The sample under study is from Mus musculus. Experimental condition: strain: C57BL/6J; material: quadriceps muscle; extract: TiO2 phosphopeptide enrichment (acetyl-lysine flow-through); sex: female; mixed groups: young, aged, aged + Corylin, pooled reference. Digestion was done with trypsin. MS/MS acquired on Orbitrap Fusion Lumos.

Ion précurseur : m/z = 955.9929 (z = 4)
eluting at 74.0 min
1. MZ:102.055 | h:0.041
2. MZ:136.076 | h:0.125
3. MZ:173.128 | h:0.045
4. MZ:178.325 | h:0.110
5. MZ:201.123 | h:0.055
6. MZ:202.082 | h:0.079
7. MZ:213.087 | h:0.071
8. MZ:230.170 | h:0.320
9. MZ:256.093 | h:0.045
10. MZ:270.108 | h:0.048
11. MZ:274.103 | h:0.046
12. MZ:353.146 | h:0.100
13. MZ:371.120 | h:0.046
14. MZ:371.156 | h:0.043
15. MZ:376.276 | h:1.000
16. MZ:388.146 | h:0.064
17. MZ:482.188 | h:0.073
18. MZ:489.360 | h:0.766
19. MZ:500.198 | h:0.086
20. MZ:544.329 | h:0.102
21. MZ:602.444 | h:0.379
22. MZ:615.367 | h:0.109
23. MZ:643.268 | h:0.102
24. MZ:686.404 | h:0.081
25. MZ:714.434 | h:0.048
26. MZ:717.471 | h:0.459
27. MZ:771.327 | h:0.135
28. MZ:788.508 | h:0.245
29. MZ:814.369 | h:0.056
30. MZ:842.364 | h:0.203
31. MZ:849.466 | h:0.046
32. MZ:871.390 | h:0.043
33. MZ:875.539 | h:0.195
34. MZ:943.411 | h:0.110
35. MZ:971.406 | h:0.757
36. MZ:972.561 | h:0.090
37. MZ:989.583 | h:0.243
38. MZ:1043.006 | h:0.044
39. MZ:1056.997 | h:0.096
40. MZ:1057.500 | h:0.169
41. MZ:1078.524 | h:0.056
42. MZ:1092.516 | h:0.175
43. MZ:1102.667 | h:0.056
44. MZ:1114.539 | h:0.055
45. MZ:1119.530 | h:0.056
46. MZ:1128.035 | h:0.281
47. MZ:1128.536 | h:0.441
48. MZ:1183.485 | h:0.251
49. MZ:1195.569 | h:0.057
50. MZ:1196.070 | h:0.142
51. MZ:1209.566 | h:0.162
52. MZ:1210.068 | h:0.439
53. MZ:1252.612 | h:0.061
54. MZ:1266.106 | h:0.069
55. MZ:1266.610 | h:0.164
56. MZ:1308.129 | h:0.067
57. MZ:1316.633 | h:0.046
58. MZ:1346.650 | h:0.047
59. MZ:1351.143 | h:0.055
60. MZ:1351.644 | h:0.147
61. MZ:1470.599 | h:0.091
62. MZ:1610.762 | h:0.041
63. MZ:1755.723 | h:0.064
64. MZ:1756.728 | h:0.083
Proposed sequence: (+229.16)-QREEQAEPDGTEVADK(+100.02)AAYLTSLNSADLLK(+229.16) - 0.40
Precursor neutral mass: 3819.942 Da
Fragment assignments:
- 376.276: y1
- 489.360: y2
- 717.471: y4
- 1128.536: b18^2 isotope
- 1210.068: b19^2 isotope
- 602.444: y3
- 230.170: tag ion
- 1128.035: b18^2
- 788.508: y5
- 989.583: y7
- 875.539: y6
- 1092.516: b17^2
- 1057.500: b16^2 isotope
- 1266.610: b20^2 isotope
- 1209.566: b19^2
- 1351.644: b10-H2O
- 136.076: Y immonium
- 1056.997: b16^2
- 972.561: y7-NH3
- 500.198: internal PDGTE
- 202.082: internal NS
- 213.087: internal PD
- 1266.106: b20^2
- 1308.129: b21-NH3^2
- 388.146: internal NSAD
- 1102.667: y8
- 1119.530: b18-NH3^2
- 1351.143: b22-H2O^2
- 201.123: internal SL
- 270.108: internal PDG
- 274.103: internal DGT
- 1316.633: b21^2
- 256.093: internal DGT-H2O
- 173.128: internal SL-CO
- 371.156: internal PDGT
- 102.055: E immonium